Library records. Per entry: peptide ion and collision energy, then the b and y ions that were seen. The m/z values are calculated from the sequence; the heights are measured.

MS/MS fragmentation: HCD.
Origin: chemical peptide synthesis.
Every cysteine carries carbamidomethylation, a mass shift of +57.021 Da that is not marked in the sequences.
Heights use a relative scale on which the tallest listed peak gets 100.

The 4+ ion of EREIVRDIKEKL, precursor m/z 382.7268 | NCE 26
(132.102,2%) y1
(259.171,2%) y4^2+
(260.197,2%) y2
(315.713,36%) y5^2+
(389.239,7%) y3
(392.227,3%) b6^2+
(415.194,2%) b3
(449.741,100%) b7^2+
(466.268,5%) b11^3+
(500.811,2%) y8^2+
(506.283,2%) b8^2+
(517.334,17%) y4
(528.278,1%) b4
(570.330,1%) b9^2+
(634.852,1%) b10^2+

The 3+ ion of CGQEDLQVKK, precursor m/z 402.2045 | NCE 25
(147.113,48%) y1
(218.059,18%) b2
(275.208,30%) y2
(308.213,91%) y5^2+
(346.118,27%) b3
(365.727,30%) y6^2+
(374.276,58%) y3
(430.248,18%) y7^2+
(475.161,27%) b4
(494.277,15%) y8^2+
(502.335,61%) y4
(522.788,55%) y9^2+
(590.188,100%) b5
(615.419,12%) y5
(703.272,9%) b6
(730.446,12%) y6
(831.330,9%) b7
(859.488,15%) y7

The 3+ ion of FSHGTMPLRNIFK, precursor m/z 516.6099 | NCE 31
(147.113,49%) y1
(235.108,11%) b2
(294.181,21%) y2
(372.167,14%) b3
(444.277,18%) y7^2+
(509.797,9%) y8^2+
(530.236,4%) b5
(560.321,7%) y9^2+
(571.282,39%) b10^2+
(588.832,100%) y10^2+
(627.824,40%) b11^2+
(657.361,49%) y11^2+
(661.276,5%) b6
(677.409,2%) y5
(700.877,21%) y12^2+
(701.358,25%) b12^2+
(790.493,2%) y6
(887.546,26%) y7
(1018.587,4%) y8
(1141.557,2%) b10
(1176.656,7%) y10

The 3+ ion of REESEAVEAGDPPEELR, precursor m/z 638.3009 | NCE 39
(175.119,9%) y1
(288.203,14%) y2
(322.174,10%) y5^2+
(351.656,1%) b6^2+
(370.701,18%) y6^2+
(415.194,4%) b3
(417.246,7%) y3
(502.226,2%) b4
(546.288,5%) y4
(631.268,31%) b5
(643.341,33%) y5
(702.305,53%) b6
(706.339,1%) y13^2+
(740.394,100%) y6
(801.374,23%) b7
(912.442,3%) y8
(930.416,18%) b8
(983.479,3%) y9
(1058.475,2%) b10
(1112.522,2%) y10
(1173.502,8%) b11

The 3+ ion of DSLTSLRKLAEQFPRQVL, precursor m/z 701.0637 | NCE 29
(132.102,50%) y1
(203.066,20%) b2
(231.170,20%) y2
(316.150,10%) b3
(417.198,10%) b4
(507.801,20%) b9^2+
(543.319,10%) b10^2+
(612.383,60%) y5
(671.870,20%) b12^2+
(759.451,30%) y6
(799.480,20%) y13^2+
(842.996,50%) y14^2+
(887.510,20%) y7
(893.520,100%) y15^2+
(936.010,20%) b16^2+
(950.062,20%) y16^2+
(985.545,20%) b17^2+
(1016.552,10%) y8
(1087.589,20%) y9

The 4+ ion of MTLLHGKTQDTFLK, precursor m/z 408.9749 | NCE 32
(147.113,62%) y1
(233.095,5%) b2
(260.197,33%) y2
(392.212,48%) y10^3+
(407.265,12%) y3
(429.907,19%) y11^3+
(467.601,10%) y12^3+
(490.774,2%) y8^2+
(501.284,17%) y13^3+
(508.313,26%) y4
(519.285,26%) y9^2+
(563.290,2%) b10^2+
(587.814,100%) y10^2+
(623.340,21%) y5
(644.356,40%) y11^2+
(700.898,5%) y12^2+
(751.398,10%) y6
(852.446,26%) y7
(980.541,6%) y8
(1037.563,34%) y9

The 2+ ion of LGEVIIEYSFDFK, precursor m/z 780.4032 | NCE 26
(147.113,3%) y1
(171.113,11%) b2
(294.181,10%) y2
(300.155,43%) b3
(399.224,53%) b4
(409.208,5%) y3
(512.308,27%) b5
(556.277,5%) y4
(625.392,7%) b6
(643.309,13%) y5
(754.435,4%) b7
(806.372,27%) y6
(935.415,51%) y7
(1048.499,100%) y8
(1161.583,62%) y9
(1260.651,13%) y10
(1389.694,2%) y11
(1446.715,5%) y12

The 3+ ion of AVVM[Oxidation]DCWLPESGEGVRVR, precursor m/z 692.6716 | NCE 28
(171.113,27%) b2
(175.119,5%) y1
(270.181,11%) b3
(274.187,2%) y2
(293.693,2%) y5^2+
(417.217,4%) b4
(430.241,9%) y8^2+
(494.762,2%) y9^2+
(532.244,1%) b5
(543.289,69%) y10^2+
(586.378,2%) y5
(599.831,34%) y11^2+
(692.870,59%) y12^2+
(772.886,56%) y13^2+
(830.399,100%) y14^2+
(859.474,3%) y8
(903.917,68%) y15^2+
(953.451,48%) y16^2+
(1085.570,5%) y10